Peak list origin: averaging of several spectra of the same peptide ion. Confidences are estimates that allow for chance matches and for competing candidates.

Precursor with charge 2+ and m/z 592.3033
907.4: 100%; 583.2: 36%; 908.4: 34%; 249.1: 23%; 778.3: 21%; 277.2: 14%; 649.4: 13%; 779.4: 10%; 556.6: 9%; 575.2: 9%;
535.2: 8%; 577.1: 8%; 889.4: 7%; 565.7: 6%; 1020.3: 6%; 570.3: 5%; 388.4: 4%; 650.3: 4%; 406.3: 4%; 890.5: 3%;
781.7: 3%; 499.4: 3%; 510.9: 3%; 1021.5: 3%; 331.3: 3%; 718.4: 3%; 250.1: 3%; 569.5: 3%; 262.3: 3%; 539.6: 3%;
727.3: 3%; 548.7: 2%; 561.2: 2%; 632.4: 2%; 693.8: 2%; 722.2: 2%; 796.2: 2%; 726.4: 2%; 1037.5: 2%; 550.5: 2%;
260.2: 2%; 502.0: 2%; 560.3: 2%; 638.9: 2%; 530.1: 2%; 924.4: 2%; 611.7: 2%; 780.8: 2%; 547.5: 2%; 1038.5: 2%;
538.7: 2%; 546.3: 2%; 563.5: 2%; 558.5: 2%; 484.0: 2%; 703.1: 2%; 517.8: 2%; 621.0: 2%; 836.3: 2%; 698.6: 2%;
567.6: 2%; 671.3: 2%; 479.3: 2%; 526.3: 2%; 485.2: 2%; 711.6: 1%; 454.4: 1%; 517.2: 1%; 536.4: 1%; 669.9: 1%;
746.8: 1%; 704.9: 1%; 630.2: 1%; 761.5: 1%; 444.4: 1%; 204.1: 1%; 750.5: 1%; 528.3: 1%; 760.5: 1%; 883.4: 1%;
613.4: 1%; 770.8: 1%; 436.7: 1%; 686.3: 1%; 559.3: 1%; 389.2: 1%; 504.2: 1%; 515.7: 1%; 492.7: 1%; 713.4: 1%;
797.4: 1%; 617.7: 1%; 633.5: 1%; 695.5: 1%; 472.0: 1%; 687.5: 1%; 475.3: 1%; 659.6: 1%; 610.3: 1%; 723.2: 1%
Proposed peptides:
  YLEENFGALK (prob. 0.99)
Modified residues: none
Molecular formula: C55H82N12O17
Protein's organism: Schizosaccharomyces pombe
Stretches of unproven order: N5-F6
Fragment annotation: a2 at 249.1, y2 at 260.2, b2 at 277.2, y3 at 331.3, b3 at 406.3, y9²⁺ at 510.9, b4 at 535.2, parent-H2O²⁺ at 583.2, y6 or b5 at 649.4, y7 or b6-H2O at 778.3, b6 at 796.2, y8-H2O at 889.4, y8 at 907.4, y8 isotope at 908.4, b8 at 924.4, b9 at 1037.5, b9 isotope at 1038.5

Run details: Material from Schizosaccharomyces pombe was analysed. These are CID spectra. Expect fragment mass errors of up to 0.5 m/z.